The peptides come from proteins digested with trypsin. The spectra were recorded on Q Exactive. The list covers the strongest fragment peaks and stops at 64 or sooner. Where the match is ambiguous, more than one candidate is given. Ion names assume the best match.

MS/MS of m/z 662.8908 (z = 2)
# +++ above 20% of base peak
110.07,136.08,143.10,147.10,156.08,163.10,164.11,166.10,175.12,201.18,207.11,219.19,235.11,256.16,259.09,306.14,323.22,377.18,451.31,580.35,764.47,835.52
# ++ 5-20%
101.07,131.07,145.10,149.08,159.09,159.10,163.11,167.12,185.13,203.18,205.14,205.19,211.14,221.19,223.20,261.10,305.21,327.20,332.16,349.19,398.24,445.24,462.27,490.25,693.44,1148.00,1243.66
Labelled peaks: {"y1 +K[iTRAQ8plex]": 451.31, "y2 +E": 580.35, "y3 +L": 693.44, "y4 +A": 764.47, "y5 +A": 835.52, "b2 +AY": 235.11, "b3 +A": 306.14, "b4 +A": 377.18, "b5 +L": 490.25, "a2": 207.11, "a4": 349.19, "int(AL)": 185.13, "int(AAL)": 256.16, "int(AALA)": 327.20, "Imm-Y": 136.08, "cleaved tag": 305.21}
Candidate peptides: {"AYAALAALEK[iTRAQ8plex]": "very high"}
Modified residues: an iTRAQ 8-plex tag on K10 | Chemical formula: C54[13C]7H101N14[15N]O17 | Precursor error: -2.6 ppm | Bonds covered: 8 of 9 | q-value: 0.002 | Observed mass: 1323.767 Da